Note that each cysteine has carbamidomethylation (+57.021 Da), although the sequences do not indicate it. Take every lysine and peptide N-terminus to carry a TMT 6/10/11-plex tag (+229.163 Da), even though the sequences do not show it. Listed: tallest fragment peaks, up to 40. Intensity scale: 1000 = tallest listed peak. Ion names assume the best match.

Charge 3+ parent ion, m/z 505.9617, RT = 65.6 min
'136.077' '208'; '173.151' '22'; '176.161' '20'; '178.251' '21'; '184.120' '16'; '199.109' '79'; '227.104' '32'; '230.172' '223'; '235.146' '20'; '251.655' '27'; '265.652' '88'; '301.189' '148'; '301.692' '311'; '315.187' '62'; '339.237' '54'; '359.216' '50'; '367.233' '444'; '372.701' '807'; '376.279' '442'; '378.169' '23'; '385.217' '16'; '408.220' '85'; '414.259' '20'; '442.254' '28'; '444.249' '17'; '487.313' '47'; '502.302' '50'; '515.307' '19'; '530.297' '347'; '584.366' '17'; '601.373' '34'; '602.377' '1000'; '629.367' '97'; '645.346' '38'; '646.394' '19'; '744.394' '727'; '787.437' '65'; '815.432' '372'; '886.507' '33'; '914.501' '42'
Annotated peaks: 602.377: y3 | 372.701: b4++ | 744.394: b4 | 367.233: b1 | 376.279: y1 | 815.432: b5 | 530.297: b2 | 301.692: y3++ | 230.172: cleaved tag | 136.077: imm Y | 629.367: b3 | 265.652: b2++ | 408.220: b5++ | 199.109: int(PE-CO) | 787.437: a5 | 315.187: b3++ | 339.237: a1 | 502.302: a2 | 487.313: y2-H2O | 914.501: b6 | 601.373: a3 | 886.507: a6 | 227.104: int(PE) | 378.169: int(YVD) | 584.366: y3-H2O | 184.120: b1++
Peptide call: HYVDAVPEK (very high, 99%)
Formula: C64[13C]8H112N14[15N]2O19 | Matched intensity: 92% | Species: Desulfitobacterium hafniense

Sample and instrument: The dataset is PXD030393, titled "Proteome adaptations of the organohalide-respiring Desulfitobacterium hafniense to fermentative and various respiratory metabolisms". The specimen is from Desulfitobacterium hafniense DCB-2. The sample: strain: DCB-2; material: cells; extract: OFF-Gel peptide fraction; fraction: 04. Enzymatic digestion was performed using trypsin. Peptides were fragmented with HCD and the spectra were recorded on Orbitrap Fusion Lumos.